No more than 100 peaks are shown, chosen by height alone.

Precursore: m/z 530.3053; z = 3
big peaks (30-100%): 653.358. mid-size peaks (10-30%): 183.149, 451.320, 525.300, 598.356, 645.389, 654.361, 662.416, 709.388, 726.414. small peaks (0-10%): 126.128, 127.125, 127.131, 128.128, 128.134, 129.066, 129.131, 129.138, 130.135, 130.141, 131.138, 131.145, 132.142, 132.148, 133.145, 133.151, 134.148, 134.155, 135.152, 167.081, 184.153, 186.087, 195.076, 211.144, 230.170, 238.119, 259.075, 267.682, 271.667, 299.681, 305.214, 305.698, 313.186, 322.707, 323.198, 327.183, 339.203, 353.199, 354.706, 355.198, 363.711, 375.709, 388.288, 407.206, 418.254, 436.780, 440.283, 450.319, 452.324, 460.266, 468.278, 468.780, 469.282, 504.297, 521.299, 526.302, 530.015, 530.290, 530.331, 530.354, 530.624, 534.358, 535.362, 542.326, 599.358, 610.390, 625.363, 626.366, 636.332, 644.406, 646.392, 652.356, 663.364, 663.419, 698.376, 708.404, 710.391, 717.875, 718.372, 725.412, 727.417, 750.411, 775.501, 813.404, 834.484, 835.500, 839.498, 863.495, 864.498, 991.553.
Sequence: (tmtpro)-YGQPIQM(ox)K(tmtpro)
Chance of being right: 0.99
Modified residues: a TMTpro tag on the N-terminus, oxidation on M7 and a TMTpro tag on K8
Theoretical neutral mass: 1587.8940 Da
Error: +0.0 ppm
Matched intensity: 79%
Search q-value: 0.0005
From protein: Heat shock 70 kDa protein 4L (Hspa4l, P48722)
Position in protein: 684-691
Species: Mus musculus
Measured neutral mass: 1587.894 Da
Peak annotations:
451.320	y1
598.356	y2
299.681	y2²⁺
726.414	y3
363.711	y3²⁺
839.498	y4
468.278	b1
525.300	b2
653.358	b3
750.411	b4
863.495	b5
991.553	b6
534.358	y2-CH4SO
267.682	y2-CH4SO²⁺
662.416	y3-CH4SO
708.404	y3-H2O
709.388	y3-NH3
355.198	y3-NH3²⁺
775.501	y4-CH4SO
460.266	y5-NH3²⁺
636.332	b3-NH3
440.283	a1
625.363	a3
835.500	a5
183.149	int(PI-CO)
186.087	int(GQ)
211.144	int(PI)
339.203	int(QPI)
305.214	cleaved tag
126.128	reporter
127.125	reporter
127.131	reporter
128.128	reporter
128.134	reporter
129.131	reporter
129.138	reporter
130.135	reporter
130.141	reporter
131.138	reporter
131.145	reporter
132.142	reporter
132.148	reporter
133.145	reporter
133.151	reporter
134.148	reporter
134.155	reporter
135.152	reporter
184.153	int(PI-CO) M+1
452.324	y1 M+1
469.282	b1 M+1
526.302	b2 M+1
535.362	y2-CH4SO M+1
599.358	y2 M+1
626.366	a3 M+1
654.361	b3 M+1
663.419	y3-CH4SO M+1
710.391	y3-NH3 M+1
727.417	y3 M+1
864.498	b5 M+1

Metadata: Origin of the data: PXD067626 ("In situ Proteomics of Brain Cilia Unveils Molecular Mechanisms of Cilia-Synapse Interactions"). The sample is from Mus musculus. Conditions of this sample: extract: streptavidin-enriched biotinylated proteins; fraction: fraction 8. For digestion, trypsin was used. Peptide fragmentation: HCD.